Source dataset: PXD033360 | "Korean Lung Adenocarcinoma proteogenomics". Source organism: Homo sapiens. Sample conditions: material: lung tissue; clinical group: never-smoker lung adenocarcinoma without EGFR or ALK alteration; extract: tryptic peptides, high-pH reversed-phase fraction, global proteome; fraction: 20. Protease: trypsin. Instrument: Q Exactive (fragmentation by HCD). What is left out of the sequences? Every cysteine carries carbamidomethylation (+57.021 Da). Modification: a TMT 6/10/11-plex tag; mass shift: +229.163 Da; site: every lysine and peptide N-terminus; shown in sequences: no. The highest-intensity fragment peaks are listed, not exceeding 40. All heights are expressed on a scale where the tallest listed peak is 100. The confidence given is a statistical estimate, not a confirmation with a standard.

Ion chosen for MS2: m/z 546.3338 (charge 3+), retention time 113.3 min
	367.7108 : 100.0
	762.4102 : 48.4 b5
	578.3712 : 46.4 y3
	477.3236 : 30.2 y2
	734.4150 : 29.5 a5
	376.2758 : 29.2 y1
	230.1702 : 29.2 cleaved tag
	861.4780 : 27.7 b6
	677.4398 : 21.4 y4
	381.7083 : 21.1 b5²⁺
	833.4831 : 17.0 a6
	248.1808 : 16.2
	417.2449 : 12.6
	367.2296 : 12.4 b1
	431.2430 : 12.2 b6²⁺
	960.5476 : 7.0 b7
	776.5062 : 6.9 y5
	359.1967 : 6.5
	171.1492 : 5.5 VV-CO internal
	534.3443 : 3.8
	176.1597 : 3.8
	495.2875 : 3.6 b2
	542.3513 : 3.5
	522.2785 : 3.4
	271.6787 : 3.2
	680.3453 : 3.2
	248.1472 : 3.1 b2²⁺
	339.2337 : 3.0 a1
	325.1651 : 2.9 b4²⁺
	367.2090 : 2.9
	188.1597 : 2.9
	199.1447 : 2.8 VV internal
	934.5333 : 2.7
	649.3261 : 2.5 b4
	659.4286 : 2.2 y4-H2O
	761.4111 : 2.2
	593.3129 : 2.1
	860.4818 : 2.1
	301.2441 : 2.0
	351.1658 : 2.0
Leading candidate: HQD(-18.01)GLVVVTTK
Conf.: 90%
Mods: dehydration on D3
Elemental formula: C68[13C]8H127N17[15N]2O20
Precursor error: +5.0 ppm
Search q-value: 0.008
Species: Homo sapiens
Measured neutral mass: 1635.980 Da
Order taken from the database: D3-G4